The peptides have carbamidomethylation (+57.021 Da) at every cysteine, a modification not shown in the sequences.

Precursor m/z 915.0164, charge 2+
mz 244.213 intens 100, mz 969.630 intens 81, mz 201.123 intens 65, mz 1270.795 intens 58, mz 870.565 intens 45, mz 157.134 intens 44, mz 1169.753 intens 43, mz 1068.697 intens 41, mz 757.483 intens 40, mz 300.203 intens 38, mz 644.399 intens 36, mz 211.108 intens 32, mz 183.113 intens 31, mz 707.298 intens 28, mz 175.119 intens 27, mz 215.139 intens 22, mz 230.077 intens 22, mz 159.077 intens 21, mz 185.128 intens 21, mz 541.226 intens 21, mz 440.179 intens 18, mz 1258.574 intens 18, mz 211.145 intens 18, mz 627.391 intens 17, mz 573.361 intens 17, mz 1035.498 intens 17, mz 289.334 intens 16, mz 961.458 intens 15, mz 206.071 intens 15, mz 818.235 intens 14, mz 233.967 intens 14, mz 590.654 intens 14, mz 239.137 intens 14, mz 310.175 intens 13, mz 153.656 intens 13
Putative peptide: EVGDGTTTVVILAAELLK
Confidence in the match: 0.90
Next best: n/a
Modifications: none
Elemental formula: C81H141N19O28
Theoretical neutral mass: 1828.0193 Da
Matched intensity: 59%
Bond coverage: 8 of 17
From protein: T-complex protein 1 subunit alpha (EHI_155220, C4LW75)
Protein positions: 88-105
Fragment ions: 157.134: internal LA-CO | 159.077: internal GT | 185.128: internal LA | 201.123: a2 | 211.108: b2-H2O | 230.077: internal GDG | 440.179: b5-H2O | 541.226: b6-H2O | 573.361: y5 | 627.391: y12-NH3 2+ | 644.399: y6 | 757.483: y7 | 870.565: y8 | 969.630: y9 | 1068.697: y10 | 1169.753: y11 | 1270.795: y12

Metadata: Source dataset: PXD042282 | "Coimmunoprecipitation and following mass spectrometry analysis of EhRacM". The sample is from Entamoeba histolytica HM-1:IMSS. The sample: strain: HM-1:IMSS; material: trophozoites; genotype: empty vector (pEhEx-HA mock); treatment: DSP crosslinking; medium: BIS medium; extract: anti-HA co-immunoprecipitation eluate. The sample was digested using trypsin. Run on Orbitrap Fusion Lumos.